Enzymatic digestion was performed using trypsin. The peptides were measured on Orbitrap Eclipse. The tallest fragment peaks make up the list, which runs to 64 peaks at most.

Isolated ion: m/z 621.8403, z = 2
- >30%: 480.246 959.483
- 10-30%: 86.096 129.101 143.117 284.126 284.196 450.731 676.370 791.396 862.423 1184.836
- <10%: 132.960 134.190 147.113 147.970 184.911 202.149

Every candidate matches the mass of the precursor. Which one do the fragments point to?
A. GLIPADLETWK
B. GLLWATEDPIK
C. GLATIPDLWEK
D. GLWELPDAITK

The answer is A, GLIPADLETWK.

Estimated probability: 99%
Marked peaks: 959.48 = y8 | 480.25 = y8 2+ | 86.10 = L/I immonium | 862.42 = y7 | 143.12 = a2 | 791.40 = y6 | 284.13 = int. PAD | 676.37 = y5 | 284.20 = b3 | 129.10 = y1-H2O | 147.11 = y1